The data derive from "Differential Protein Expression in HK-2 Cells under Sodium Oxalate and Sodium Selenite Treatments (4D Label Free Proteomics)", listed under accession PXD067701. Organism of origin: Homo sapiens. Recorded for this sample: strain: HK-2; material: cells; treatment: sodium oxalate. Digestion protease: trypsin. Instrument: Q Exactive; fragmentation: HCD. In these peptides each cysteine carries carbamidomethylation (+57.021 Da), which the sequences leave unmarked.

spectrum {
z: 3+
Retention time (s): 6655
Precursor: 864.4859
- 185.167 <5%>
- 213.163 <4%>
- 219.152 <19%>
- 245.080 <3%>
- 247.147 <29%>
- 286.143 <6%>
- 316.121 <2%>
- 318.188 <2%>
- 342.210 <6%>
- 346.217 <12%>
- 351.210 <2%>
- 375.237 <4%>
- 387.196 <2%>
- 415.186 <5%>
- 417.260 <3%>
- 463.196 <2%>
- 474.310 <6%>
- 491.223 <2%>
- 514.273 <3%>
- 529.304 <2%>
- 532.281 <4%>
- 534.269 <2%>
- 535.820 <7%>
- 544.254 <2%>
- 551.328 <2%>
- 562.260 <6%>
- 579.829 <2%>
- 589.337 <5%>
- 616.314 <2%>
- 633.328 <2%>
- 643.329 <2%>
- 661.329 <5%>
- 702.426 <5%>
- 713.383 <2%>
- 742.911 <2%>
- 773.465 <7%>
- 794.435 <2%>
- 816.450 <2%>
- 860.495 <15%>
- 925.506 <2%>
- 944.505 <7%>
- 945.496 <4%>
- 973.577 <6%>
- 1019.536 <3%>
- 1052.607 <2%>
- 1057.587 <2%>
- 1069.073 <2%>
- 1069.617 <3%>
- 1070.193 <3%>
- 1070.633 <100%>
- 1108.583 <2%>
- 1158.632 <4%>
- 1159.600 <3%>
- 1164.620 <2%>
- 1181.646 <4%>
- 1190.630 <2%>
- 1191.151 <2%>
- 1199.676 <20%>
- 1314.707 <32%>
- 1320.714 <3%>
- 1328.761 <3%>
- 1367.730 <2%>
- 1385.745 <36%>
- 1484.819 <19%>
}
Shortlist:
#1 LVEIVGMHDLGVGITLGAHQSIGFK, fairly confident
PTMs: none
Monoisotopic mass: 2590.3941 Da
Precursor mass error: +16.1 ppm
Backbone bonds with an ion: 15 of 24
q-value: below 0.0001
Source protein: Very long-chain specific acyl-CoA dehydrogenase, mitochondrial (ACADVL, P49748)
Species: Homo sapiens
Peak annotations: a2 185.17 | b2 213.16 | b3 342.21 | y3 351.21 | y10++ 529.30 | y5 551.33 | y11++ 579.83 | y15++ 742.91 | y7 816.45 | y18++ 925.51 | y9 944.51 | y20++ 1019.54 | y10 1057.59 | y21++ 1069.07 | y11 1158.63 | b11 1164.62 | y23-NH3++ 1181.65 | b13 1320.71 | y13 1328.76 | y15 1484.82